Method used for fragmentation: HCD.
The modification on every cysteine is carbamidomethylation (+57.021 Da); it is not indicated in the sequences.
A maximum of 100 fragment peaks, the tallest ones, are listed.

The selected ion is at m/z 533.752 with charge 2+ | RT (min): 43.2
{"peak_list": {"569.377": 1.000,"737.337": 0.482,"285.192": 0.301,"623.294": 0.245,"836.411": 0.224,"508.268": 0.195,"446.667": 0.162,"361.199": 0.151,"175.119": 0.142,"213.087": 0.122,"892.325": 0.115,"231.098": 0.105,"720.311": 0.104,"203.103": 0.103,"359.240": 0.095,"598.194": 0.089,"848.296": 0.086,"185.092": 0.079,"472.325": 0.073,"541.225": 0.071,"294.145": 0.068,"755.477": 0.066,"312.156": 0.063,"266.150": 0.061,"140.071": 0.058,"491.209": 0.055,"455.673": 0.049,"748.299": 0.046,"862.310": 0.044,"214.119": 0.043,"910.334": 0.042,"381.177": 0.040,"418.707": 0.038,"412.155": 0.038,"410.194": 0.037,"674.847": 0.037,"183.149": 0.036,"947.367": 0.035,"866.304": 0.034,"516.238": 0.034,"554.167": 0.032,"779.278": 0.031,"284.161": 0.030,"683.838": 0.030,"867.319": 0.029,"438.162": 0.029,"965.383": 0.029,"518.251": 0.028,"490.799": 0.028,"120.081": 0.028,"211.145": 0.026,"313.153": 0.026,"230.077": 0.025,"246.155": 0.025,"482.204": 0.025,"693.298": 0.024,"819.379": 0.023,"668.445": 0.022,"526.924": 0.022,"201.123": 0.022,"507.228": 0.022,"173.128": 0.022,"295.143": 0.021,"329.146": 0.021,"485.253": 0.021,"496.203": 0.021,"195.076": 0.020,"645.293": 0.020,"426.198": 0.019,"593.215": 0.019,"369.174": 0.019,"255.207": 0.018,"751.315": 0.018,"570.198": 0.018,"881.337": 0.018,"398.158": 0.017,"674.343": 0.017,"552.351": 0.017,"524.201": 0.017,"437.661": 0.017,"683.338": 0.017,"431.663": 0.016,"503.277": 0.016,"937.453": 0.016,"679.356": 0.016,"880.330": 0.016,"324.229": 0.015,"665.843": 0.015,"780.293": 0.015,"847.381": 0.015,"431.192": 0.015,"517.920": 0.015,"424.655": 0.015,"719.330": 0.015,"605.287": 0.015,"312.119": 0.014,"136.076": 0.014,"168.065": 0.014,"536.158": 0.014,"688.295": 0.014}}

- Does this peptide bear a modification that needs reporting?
  None to report.

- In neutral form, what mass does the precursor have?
  Applying (m/z − 1.00728) × 2 yields 1065.489 Da.

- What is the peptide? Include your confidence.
  ETVNDFWR - 99%

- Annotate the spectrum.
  {"175.119": "y1", "361.199": "y2", "508.268": "y3", "623.294": "y4", "737.337": "y5", "369.174": "y5²⁺", "836.411": "y6", "418.707": "y6²⁺", "937.453": "y7", "231.098": "b2", "605.287": "y4-H2O", "719.330": "y5-H2O", "720.311": "y5-NH3", "819.379": "y6-NH3", "410.194": "y6-NH3²⁺", "213.087": "b2-H2O", "426.198": "b4-H2O", "541.225": "b5-H2O", "688.295": "b6-H2O", "203.103": "a2", "329.146": "int. VND", "120.081": "imm(F)"}

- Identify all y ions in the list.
  y1, y2, y3, y4, y5, y6 and y7.

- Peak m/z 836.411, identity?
  The identity of the m/z 836.411 peak is y6: the last 6 residues (VNDFWR), charge 1+.

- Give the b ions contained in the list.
  b2.

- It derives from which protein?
  Receptor-type tyrosine-protein phosphatase alpha (PTPRA, P18433), residues 319 to 326 (not unique: other genes encoding it, 1).